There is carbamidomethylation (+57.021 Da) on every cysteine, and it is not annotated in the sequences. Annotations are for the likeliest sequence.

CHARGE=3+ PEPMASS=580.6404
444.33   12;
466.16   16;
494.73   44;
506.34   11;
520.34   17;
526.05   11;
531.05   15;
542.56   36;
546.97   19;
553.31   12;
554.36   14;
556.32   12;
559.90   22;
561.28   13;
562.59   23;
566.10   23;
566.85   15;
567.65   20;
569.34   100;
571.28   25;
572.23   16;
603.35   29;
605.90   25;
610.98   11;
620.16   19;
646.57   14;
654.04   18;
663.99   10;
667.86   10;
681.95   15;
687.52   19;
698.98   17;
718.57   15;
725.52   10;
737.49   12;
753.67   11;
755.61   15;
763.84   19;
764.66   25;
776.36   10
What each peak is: 444.33: y9++, 494.73: y10++, 542.56: y15+++, 569.34: b10++, 603.35: y6+
Interpretation: DREGFFTNGLTLGGKK
Match probability: 90%
PTMs: none
Formula: C77H122N22O24
Matched intensity: 28%
Source protein: Profilin-2 (Pfn2, Q9EPC6)
Protein positions: 55-70
Protein's organism: Rattus norvegicus
Measured neutral mass: 1738.899 Da
Order not fixed by the main ion series: R2-F6, N8-L10, T11-K16

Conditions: This sample is of Rattus norvegicus origin. Recorded for this sample: strain: Brown Norway; material: retina; health: ocular hypertension; treatment: hypertonic saline episcleral vein injection; time: 3 weeks after ocular hypertension. Digestion enzyme: trypsin. The spectra were recorded on LTQ Orbitrap Velos. Expect fragment mass errors of up to 0.5 m/z.